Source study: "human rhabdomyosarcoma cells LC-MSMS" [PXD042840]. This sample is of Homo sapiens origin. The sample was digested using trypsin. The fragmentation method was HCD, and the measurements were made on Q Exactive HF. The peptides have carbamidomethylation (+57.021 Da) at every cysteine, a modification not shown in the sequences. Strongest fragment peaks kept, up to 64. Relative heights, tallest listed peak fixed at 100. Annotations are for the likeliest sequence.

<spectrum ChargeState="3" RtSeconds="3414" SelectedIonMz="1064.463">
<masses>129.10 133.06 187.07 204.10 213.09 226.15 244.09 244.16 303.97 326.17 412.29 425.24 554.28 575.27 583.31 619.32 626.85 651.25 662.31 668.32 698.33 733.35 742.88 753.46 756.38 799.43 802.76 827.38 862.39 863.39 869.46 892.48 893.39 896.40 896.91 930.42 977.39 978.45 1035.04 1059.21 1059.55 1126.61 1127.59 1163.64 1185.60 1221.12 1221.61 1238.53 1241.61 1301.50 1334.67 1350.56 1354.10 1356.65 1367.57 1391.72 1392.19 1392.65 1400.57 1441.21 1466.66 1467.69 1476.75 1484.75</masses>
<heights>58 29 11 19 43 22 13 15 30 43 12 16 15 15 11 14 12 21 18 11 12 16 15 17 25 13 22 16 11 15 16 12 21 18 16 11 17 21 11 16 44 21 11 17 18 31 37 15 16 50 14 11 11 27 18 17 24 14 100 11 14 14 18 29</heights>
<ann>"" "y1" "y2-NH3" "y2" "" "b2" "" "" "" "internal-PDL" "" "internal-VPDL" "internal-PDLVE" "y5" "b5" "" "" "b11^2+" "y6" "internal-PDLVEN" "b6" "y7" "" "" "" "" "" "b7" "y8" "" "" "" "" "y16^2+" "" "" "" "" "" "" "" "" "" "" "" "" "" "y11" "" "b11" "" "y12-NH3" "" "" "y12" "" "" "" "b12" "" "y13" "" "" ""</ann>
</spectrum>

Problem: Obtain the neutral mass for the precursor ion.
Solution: 3190.367 Da, where the mass equals 3 times (m/z − 1.00728).

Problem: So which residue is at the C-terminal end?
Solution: It is asparagine (N).

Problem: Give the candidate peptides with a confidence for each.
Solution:
- KPEDIDEEDDDVPDLVENFDEASKNEAN (prob. 99%)

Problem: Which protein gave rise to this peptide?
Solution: Transcription factor BTF3 homolog 4 (BTF3L4, Q96K17), residues 131 to 158.

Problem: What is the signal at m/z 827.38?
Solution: The peak at m/z 827.38 is b7: the first 7 residues (KPEDIDE), charge 1+.

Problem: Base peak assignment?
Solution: The peak at m/z 1400.57 comes from b12, that is, the first 12 residues (KPEDIDEEDDDV), charge 1+.